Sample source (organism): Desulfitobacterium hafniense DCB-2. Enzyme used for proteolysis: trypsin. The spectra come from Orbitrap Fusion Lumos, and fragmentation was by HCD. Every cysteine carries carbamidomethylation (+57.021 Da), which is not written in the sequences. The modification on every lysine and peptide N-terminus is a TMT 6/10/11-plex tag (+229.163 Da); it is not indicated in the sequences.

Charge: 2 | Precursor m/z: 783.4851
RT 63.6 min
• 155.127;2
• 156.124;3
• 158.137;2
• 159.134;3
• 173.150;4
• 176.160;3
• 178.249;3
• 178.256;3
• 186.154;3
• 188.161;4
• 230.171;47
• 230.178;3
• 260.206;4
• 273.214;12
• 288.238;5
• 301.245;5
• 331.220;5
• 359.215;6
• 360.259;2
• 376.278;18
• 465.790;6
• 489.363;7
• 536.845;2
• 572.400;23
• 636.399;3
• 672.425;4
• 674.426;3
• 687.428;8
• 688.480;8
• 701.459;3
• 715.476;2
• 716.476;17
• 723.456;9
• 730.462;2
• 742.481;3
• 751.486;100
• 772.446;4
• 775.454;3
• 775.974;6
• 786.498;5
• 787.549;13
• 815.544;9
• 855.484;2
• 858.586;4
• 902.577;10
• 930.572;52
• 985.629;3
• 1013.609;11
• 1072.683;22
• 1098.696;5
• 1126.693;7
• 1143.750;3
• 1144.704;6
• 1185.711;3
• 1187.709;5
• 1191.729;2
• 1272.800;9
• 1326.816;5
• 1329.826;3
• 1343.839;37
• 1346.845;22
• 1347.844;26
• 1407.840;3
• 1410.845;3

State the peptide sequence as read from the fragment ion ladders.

Neutral precursor mass: 1564.956 Da, from m/z 783.4851 at charge 2+.

y ladder from the C-terminus, baseline water + proton = 19.018:
y1 376.278: +357.260 = K(+229.16)
y2 489.363: +113.085 = L/I
y3 636.399: +147.036 = M(+15.99)
Beyond the last y ion, up to the whole peptide (MH+): 929.56 = an unread stretch

The b ions, taken from the N-terminus, build up from a proton (1.007):
b1 359.215: +358.208 = E with the terminal +229.16
b2 716.476: +357.261 = K(+229.16)
b3 815.544: +99.068 = V
b4 930.572: +115.028 = D
Gap from the last b ion to MH+ - H2O: 617.38 = an unread stretch

Match = EKVDM(ox)IK, mass (calc.) = 1564.947 Da. The mass differences alone cannot distinguish L from I.

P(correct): 0.99
Ions assigned: {"intact tag": 230.171, "a1": 331.220, "b1": 359.215, "y1": 376.278, "b4^2": 465.790, "y2": 489.363, "y3-CH4SO": 572.400, "y3": 636.399, "y4-CH4SO": 687.428, "a2": 688.480, "b2": 716.476, "precursor-CH4SO^2": 751.486, "y5-CH4SO": 786.498, "a3": 787.549, "b3": 815.544, "a4": 902.577, "b4": 930.572, "b5-CH4SO": 1013.609, "b6-CH4SO": 1126.693, "y6-CH4SO": 1143.750}